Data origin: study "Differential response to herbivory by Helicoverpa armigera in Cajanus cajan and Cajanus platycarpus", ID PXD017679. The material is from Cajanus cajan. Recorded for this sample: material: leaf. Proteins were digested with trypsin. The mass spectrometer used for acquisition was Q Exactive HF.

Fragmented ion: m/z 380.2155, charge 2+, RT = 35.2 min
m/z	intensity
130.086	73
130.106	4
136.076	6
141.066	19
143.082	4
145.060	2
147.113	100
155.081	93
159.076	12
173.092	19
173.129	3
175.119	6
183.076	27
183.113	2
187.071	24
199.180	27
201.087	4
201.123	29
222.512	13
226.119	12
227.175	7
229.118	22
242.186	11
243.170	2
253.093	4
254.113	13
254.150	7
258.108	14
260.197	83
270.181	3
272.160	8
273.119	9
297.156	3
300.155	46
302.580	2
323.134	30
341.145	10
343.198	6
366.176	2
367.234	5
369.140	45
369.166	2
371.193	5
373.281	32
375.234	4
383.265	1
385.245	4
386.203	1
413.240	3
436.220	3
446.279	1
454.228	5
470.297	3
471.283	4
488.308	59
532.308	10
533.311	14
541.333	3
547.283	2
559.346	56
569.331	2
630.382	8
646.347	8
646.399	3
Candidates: {"EAADIIK": "99%"}
Modifications: none | Intensity explained: 71% | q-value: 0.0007 | Source protein: Ribulose bisphosphate carboxylase/oxygenase activase, chloroplastic (KK1_029791, A0A151S137) | Observed mass: 758.416 Da | Order not shown by the fragments: none
Peaks accounted for:
147.113,y1
260.197,y2
130.086,y1-NH3
488.308,y4
559.346,y5
300.155,internal ADI
369.140,b4-H2O
373.281,y3
201.123,internal DI-CO
199.180,internal II-CO
183.076,b2-H2O
187.071,internal AD
229.118,internal DI
173.092,a2
258.108,internal AAD
254.113,b3-H2O
159.076,internal AD-CO
242.186,y2-H2O
630.382,y6
227.175,internal II
371.193,internal AADI
201.087,b2
471.283,y4-NH3
143.082,internal AA
413.240,internal ADII
541.333,y5-H2O
470.297,y4-H2O
243.170,y2-NH3